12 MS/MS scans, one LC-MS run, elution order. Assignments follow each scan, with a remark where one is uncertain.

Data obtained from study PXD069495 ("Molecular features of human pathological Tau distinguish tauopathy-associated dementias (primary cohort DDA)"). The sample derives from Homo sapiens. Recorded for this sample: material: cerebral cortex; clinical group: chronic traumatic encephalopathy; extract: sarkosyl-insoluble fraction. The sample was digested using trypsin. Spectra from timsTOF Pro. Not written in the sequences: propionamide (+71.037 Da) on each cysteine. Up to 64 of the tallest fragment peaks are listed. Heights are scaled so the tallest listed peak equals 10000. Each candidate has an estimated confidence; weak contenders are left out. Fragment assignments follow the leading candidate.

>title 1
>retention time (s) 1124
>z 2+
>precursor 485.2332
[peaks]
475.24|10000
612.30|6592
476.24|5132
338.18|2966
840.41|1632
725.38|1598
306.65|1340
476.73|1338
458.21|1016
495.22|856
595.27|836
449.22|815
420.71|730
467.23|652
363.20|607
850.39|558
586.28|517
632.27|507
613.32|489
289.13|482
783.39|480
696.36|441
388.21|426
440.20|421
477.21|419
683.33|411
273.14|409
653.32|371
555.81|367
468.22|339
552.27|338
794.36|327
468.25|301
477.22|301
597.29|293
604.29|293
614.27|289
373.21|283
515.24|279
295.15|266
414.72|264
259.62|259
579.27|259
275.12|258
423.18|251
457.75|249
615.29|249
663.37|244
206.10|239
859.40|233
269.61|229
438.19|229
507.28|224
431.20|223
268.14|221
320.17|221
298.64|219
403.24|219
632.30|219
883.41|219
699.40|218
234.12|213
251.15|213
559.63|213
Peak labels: y2 = 338.18, y3 = 475.24, y4 = 612.30, y4(2+) = 306.65, y5 = 725.38, y5(2+) = 363.20, y6 = 840.41, y6(2+) = 420.71, b4 = 495.22, y3-17 = 458.21, y4-17 = 595.27, b4-18 = 477.21, b5-18 = 614.27, a4 = 467.23, int. HHY = 438.19
Suggested sequence: EDIHHYR
Reliability: 95%
Matched intensity: 58%; Residues whose order the peaks leave open: Y6-R7

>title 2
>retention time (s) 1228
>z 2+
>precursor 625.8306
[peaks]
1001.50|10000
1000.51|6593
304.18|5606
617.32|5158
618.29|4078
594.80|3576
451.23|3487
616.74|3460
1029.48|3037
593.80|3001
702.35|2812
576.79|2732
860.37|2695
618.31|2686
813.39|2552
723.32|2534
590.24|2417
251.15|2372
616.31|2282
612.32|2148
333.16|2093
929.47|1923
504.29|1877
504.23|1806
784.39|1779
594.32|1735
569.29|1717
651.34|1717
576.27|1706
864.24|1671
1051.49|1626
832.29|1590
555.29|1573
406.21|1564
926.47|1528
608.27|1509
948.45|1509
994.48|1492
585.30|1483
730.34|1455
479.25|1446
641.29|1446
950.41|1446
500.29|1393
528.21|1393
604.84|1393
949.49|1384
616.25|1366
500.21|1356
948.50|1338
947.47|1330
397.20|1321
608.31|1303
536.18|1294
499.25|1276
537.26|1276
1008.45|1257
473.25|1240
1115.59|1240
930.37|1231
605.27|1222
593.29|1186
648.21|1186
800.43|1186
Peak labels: y7 = 800.43, y8 = 929.47, y9 = 1000.51, b2 = 251.15, b4 = 451.23, b3-18 = 304.18, parent-17(2+) = 617.32
Suggested sequence: HIAEVSQEVT[-18.0106]R
Reliability: 15%
Close rivals: HIAEVS[-18.0106]QEVTR (10%); HIAEVSQE[-18.0106]VTR (10%)
The peaks do not settle the modification site.

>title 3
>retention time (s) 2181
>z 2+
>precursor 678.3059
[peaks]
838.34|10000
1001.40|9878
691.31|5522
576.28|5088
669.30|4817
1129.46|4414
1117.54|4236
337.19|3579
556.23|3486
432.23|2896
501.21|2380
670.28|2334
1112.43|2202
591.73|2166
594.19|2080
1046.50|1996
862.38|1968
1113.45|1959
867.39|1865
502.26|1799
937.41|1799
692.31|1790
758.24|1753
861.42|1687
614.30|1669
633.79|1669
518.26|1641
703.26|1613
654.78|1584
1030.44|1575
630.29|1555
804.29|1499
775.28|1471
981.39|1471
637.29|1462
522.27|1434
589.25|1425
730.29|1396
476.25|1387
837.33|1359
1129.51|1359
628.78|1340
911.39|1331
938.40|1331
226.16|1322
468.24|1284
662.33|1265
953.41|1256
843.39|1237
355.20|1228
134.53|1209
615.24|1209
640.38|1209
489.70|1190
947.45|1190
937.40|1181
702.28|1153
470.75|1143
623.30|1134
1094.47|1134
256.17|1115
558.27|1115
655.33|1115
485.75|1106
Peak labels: y4 = 432.23, y6 = 576.28, y7 = 691.31, b7 = 837.33, b9 = 981.39, b10 = 1112.43, y6-18 = 558.27, a9 = 953.41, parent-18(2+) = 669.30
Suggested sequence: [+27.9949]-LTQYMDGSGMPK
Reliability: 75%
Close rivals: LT[+27.9949]QYMDGSGMPK (5%)
The peaks do not settle the modification site.

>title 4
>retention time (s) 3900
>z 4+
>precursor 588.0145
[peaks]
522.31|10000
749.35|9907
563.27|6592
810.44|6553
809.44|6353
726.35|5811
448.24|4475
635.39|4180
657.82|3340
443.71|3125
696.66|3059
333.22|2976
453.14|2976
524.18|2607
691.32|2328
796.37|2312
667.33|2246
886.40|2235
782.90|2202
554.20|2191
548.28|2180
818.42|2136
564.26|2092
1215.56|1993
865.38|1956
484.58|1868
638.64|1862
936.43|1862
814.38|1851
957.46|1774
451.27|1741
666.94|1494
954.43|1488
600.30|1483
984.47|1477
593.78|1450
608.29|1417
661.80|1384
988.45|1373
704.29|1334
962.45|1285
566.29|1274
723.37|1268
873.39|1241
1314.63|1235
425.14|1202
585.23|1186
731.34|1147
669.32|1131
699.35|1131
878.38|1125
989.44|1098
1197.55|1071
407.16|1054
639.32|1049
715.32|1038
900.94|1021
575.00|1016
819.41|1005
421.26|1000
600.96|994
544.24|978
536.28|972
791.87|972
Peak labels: y3 = 333.22, y4 = 448.24, y5 = 563.27, y6 = 749.35, y7 = 886.40, y7(2+) = 443.71, y10 = 1215.56, y10(2+) = 608.29, y11 = 1314.63, y11(2+) = 657.82, y12(2+) = 726.35, y12(3+) = 484.58, y13(2+) = 782.90, y14(2+) = 818.42, y15(3+) = 600.30, y16(2+) = 957.46, y16(3+) = 638.64, y17(3+) = 696.66, y6-18 = 731.34, y10-18 = 1197.55, int. CDY = 453.14, int. CDYA = 524.18, int. HWN[+0.9840]D = 554.20
Suggested sequence: SCCDYALHVDITHWN[+0.9840]DSVK
Reliability: 99%
Matched intensity: 46%; From protein: Dihydropyrimidinase-related protein 3 (DPYSL3, Q14195); Residues whose order the peaks leave open: S1-C2, D10-T12, S17-K19

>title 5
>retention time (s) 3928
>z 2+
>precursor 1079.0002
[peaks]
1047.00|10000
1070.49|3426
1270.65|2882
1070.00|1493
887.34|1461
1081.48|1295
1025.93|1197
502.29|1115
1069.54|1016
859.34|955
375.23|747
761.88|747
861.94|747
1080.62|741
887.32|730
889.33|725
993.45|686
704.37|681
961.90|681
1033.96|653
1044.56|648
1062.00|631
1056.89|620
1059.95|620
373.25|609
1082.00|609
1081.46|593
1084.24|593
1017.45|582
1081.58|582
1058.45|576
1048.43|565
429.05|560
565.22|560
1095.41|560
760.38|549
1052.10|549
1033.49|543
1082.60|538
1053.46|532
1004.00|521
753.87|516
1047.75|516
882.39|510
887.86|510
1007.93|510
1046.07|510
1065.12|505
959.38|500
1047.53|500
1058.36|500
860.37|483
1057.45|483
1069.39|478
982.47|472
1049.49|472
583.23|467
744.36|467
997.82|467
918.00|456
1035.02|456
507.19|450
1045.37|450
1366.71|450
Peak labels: y3 = 373.25, y4 = 502.29, y9 = 1044.56, y11 = 1270.65, y12(2+) = 704.37, y13(2+) = 761.88, b4 = 507.19, b7 = 887.34, b9-18 = 1095.41, a7 = 859.34, parent-18(2+) = 1070.00, parent-17(2+) = 1070.49
Suggested sequence: [+27.9949]-EMFAQDHPEVNSLEEVVR
Reliability: 35%

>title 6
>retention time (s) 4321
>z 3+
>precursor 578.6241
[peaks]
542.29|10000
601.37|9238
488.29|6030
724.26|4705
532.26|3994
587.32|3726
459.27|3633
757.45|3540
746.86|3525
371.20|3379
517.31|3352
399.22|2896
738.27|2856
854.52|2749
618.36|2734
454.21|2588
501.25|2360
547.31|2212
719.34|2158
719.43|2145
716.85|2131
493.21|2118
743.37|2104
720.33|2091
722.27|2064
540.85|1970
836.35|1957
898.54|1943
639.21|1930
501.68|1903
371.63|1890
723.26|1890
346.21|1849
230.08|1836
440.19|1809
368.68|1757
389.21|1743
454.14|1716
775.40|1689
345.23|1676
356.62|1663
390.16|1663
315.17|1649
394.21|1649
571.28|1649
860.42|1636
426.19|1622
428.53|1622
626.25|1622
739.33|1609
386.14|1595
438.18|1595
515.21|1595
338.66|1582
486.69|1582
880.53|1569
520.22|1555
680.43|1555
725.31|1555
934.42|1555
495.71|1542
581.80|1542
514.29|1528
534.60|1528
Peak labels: y3 = 389.21, y4 = 488.29, y5 = 601.37, y8 = 898.54, b4 = 399.22, b7 = 723.26, b8 = 836.35, y3-18 = 371.20, y8-18 = 880.53
Suggested sequence: VVAEVGDIPTVLVQNK with an iron(III) ion in place of three protons (+52.911 Da) (unlocalised)
Reliability: 40%

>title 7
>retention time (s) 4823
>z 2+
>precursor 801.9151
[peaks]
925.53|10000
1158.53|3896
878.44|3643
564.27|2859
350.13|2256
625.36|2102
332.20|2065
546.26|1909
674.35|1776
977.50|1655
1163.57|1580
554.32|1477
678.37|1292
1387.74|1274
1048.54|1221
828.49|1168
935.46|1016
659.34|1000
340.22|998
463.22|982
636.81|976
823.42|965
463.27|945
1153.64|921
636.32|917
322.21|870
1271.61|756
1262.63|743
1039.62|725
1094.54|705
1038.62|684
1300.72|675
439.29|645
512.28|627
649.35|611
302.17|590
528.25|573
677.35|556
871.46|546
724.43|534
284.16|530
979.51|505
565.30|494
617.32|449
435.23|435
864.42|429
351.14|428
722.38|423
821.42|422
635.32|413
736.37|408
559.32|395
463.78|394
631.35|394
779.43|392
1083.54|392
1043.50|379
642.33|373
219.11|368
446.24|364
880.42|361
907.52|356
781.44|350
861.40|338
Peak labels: y6 = 722.38, y7 = 823.42, y9 = 1043.50, y10 = 1158.53, y11 = 1271.61, y11(2+) = 636.32, b2 = 219.11, b3 = 332.20, b6 = 617.32, y9-64 = 979.51, y10-64 = 1094.54, b8-17 = 864.42, y11(2+)+i = 636.81
Suggested sequence: AFLIN[+0.9840]GYTSM[+15.9949]DLLK
Reliability: 98%
Matched intensity: 19%; From protein: Ankyrin repeat and sterile alpha motif domain-containing protein 1B (ANKS1B, Q7Z6G8); Residues whose order the peaks leave open: A1-F2, S9-K14

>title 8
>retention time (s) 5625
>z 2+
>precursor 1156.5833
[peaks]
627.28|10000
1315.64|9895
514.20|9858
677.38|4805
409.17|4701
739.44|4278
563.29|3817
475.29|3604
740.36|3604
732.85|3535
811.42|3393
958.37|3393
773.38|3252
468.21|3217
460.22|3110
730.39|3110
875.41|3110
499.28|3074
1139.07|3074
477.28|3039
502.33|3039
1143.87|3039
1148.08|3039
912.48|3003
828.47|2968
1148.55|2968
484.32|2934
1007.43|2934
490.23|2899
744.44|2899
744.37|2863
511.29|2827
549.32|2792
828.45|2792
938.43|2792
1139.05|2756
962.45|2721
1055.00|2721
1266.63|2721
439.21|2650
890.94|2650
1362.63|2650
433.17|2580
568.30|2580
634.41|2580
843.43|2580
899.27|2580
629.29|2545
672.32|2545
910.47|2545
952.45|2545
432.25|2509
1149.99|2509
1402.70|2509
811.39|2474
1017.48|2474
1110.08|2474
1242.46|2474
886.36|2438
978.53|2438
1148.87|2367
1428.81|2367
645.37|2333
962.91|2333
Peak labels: -
Suggested sequence: not identified

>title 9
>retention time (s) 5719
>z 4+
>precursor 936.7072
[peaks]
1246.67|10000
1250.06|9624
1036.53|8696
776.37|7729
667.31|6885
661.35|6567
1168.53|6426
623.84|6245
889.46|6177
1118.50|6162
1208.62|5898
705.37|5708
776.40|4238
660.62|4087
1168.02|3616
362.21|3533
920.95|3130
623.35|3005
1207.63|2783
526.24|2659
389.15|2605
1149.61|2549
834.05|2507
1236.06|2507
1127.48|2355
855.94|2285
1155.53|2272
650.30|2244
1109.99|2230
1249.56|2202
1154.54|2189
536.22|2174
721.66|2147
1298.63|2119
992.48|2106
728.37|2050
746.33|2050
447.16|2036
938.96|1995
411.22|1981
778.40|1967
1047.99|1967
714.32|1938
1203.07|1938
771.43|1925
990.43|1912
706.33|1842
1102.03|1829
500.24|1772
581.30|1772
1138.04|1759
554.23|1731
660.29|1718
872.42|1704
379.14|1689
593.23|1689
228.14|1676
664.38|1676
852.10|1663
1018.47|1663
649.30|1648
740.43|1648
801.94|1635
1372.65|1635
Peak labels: y3 = 362.21, y6 = 661.35, y7 = 776.37, y8 = 889.46, y9 = 1036.53, y10 = 1149.61, y11 = 1246.67, y11(2+) = 623.84, y12(2+) = 705.37, b17(3+) = 660.29, b20(2+) = 1118.50, b21(2+) = 1168.02, b22(2+) = 1249.56, b12-17(2+) = 714.32, b20-17(2+) = 1109.99
Suggested sequence: VFPHPQDCAQHLM[+15.9949]NGDTLSGVYPIFLN[+0.9840]GELSQK
Reliability: 75%

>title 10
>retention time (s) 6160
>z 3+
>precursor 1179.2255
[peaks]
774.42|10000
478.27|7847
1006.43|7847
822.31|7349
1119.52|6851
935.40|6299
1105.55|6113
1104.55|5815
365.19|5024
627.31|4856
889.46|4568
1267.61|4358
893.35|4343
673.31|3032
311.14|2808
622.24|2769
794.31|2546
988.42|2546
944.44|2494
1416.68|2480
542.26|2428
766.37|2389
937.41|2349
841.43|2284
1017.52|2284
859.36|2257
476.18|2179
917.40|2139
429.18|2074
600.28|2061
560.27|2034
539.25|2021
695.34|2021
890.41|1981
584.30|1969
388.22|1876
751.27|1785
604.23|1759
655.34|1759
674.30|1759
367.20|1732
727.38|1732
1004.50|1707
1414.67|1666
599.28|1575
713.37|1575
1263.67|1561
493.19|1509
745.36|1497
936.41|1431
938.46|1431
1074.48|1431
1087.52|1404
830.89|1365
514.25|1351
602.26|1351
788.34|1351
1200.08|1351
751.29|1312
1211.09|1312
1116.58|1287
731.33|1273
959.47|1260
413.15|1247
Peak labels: y2 = 365.19, y3 = 478.27, y6 = 774.42, y7 = 889.46, y8 = 1017.52, y9 = 1104.55, y10 = 1267.61, y11 = 1414.67, y16(2+) = 938.46, b4 = 493.19, b5 = 622.24, b6 = 751.27, b7 = 822.31, b8 = 935.40, b9 = 1006.43, b10 = 1119.52, y9-17 = 1087.52, y22-18(2+) = 1200.08, b5-18 = 604.23, b8-18 = 917.40, b9-18 = 988.42, y9+i = 1105.55
Suggested sequence: FDTEEEAIAIANAADVGLAGYFYSQDPAQIW[+3.9949]R
Reliability: 85%
Matched intensity: 53%; From protein: Succinate-semialdehyde dehydrogenase, mitochondrial (ALDH5A1, P51649); Residues whose order the peaks leave open: F1-E4, A11-V16, G17-Y21, P27-Q29, W31-R32

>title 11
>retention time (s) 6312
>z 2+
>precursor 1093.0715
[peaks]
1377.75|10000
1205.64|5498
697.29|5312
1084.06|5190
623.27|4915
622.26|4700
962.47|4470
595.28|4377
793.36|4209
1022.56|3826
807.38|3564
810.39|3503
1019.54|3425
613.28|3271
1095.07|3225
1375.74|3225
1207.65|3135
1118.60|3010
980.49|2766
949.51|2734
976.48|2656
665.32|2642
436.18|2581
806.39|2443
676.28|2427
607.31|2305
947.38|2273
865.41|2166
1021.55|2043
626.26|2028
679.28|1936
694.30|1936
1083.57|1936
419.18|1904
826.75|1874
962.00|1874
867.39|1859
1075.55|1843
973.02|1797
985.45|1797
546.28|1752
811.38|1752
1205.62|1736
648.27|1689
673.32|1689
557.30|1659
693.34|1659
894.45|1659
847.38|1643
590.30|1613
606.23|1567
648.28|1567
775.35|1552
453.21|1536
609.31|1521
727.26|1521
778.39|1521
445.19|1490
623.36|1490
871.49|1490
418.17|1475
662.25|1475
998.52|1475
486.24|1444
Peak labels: y5 = 607.31, y9 = 1019.54, y10 = 1118.60, y11 = 1205.64, y13 = 1375.74, b4 = 436.18, b5 = 626.26, b6 = 697.29, b7 = 810.39, b8 = 867.39, b9 = 980.49, b4-18 = 418.17, b6-18 = 679.28, b7-17 = 793.36, b9-18 = 962.47, parent-18(2+) = 1084.06
Suggested sequence: GYTNW[+3.9949]AIGLSVADLIESMLK
Reliability: 35%

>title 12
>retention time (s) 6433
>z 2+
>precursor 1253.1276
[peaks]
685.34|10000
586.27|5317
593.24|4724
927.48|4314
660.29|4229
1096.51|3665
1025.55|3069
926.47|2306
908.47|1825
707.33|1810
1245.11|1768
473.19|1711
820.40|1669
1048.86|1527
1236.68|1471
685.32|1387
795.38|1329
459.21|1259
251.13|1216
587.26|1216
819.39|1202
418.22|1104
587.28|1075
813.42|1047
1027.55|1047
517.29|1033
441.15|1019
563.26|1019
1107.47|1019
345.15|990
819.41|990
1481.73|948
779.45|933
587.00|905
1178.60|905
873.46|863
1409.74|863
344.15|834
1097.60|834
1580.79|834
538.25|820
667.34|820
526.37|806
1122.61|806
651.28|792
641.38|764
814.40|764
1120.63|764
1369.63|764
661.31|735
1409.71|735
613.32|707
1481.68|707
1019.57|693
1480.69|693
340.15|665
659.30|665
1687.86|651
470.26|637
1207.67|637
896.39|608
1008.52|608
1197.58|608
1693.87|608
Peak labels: y4 = 593.24, y6 = 819.41, y8 = 1096.51, y12 = 1480.69, b3 = 344.15, b4 = 473.19, b5 = 586.27, b6 = 685.34, b8 = 926.47, b9 = 1025.55, b13 = 1409.74, b6-18 = 667.34, b7-18 = 795.38, b8-18 = 908.47, b9-17 = 1008.52, b10-18 = 1120.63, int. ELVQ = 470.26, y12+i = 1481.68
Suggested sequence: [+27.9949]-SEVELVQLVIDGVNYLIDCER
Reliability: 35%